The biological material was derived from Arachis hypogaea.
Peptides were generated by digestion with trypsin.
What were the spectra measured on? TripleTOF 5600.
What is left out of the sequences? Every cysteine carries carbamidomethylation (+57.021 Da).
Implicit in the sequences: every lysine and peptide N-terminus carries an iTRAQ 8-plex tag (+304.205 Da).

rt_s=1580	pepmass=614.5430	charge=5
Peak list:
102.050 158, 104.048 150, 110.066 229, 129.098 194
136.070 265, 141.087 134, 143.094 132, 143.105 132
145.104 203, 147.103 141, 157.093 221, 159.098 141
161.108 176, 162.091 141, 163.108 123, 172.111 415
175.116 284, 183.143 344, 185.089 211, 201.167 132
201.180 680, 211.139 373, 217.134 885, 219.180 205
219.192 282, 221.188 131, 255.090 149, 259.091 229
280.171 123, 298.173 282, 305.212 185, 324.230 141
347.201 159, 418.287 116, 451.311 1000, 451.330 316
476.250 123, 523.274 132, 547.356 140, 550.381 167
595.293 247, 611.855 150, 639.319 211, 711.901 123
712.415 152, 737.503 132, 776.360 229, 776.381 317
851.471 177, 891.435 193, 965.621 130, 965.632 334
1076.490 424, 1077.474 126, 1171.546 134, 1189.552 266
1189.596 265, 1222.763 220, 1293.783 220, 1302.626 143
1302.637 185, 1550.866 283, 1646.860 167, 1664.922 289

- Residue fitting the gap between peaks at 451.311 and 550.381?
  Observed difference: 99.070. Matching residue: valine (V). Residue mass: 99.068.

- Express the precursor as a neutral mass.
  3067.679 Da, the result of (m/z minus 1.00728) times 5.

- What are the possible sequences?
  KLDQEAEQNVINGVADGEVK
Posterior probability: 99%
Alternative assignments: nothing close

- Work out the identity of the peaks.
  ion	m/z
y1	451.311
b9	1664.922
b8	1550.866
b6	1293.783
tag ion	305.212
y5	851.471
y2	550.381
y13	1646.860
b5^2	611.855
b1	737.503
b3	965.621
b7^2	711.901

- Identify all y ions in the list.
  y1, y2, y5 and y13.

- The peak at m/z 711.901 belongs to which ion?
  At m/z 711.901 the ion is b7^2, which denotes the first 7 residues (KLDQEAE), charge 2+.